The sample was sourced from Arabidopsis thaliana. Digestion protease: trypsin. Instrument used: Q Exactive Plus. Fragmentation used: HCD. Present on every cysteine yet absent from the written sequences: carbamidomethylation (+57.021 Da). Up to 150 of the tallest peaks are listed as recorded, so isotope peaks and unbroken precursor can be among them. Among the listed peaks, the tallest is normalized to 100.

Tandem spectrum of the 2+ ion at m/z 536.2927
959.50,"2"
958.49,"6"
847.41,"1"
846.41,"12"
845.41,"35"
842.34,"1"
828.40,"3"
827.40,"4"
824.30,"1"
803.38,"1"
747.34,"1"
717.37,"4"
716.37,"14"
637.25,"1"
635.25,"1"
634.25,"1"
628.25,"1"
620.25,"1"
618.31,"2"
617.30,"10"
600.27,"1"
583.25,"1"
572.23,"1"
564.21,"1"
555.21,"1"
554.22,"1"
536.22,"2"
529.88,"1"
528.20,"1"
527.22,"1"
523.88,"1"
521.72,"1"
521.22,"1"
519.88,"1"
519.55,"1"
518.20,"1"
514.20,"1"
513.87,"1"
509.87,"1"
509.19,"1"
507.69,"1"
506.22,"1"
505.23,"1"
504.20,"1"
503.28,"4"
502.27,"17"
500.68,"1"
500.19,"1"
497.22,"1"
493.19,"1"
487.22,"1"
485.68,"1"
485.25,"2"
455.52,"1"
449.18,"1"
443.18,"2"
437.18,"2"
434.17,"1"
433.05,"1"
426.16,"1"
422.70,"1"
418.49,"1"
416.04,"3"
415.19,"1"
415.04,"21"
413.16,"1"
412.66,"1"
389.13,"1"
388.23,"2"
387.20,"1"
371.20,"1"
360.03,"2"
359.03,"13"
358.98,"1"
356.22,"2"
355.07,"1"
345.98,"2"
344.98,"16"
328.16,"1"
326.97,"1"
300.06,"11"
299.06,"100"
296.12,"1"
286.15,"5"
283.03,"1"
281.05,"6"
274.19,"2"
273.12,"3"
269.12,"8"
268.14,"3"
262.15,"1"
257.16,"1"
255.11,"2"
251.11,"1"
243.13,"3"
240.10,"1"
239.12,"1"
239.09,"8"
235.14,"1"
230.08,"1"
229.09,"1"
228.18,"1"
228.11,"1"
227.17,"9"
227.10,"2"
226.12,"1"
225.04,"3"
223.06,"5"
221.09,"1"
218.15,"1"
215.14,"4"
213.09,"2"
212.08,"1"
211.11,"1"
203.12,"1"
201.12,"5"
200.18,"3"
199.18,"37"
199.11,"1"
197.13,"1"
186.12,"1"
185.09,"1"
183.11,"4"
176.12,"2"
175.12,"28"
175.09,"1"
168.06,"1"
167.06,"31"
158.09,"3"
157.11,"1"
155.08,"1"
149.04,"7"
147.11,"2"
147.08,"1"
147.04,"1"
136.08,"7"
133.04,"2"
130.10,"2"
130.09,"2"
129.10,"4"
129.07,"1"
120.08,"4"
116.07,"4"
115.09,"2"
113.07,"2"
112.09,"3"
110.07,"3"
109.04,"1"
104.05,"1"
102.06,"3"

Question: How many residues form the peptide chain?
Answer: Residue count: 9.

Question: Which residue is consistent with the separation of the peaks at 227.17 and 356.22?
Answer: The gap equals 129.05 and corresponds to glutamate (E), which has a residue mass of 129.04.

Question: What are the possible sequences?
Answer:
1) IIEVDNNVR (confidence 0.99)

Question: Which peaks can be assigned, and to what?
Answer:
  102.06 imm(E)
  112.09 imm(R-NH3)
  157.11 y1-H2O
  158.09 y1-NH3
  175.12 y1
  176.12 y1 isotope
  199.18 a2
  200.18 a2 isotope
  227.17 b2
  228.18 b2 isotope
  257.16 y2-NH3
  274.19 y2
  328.16 int. NNV
  356.22 b3
  371.20 y3-NH3
  388.23 y3
  485.25 y4-NH3
  502.27 y4
  503.28 y4 isotope
  600.27 y5-NH3
  617.30 y5
  618.31 y5 isotope
  716.37 y6
  717.37 y6 isotope
  827.40 y7-H2O
  845.41 y7
  846.41 y7 isotope
  847.41 y7 2nd isotope
  958.49 y8
  959.50 y8 isotope

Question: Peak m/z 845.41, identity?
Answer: m/z: 845.41 | Ion: y7 | Description: the last 7 residues (EVDNNVR), charge 1+

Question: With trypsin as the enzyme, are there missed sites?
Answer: Missed sites: 0.

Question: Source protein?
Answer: Translocon Sec61/SecY plug domain-containing protein (AN1_LOCUS2975, A0A654EF34), residues 101 to 109; the same sequence is also encoded elsewhere (other genes: 5).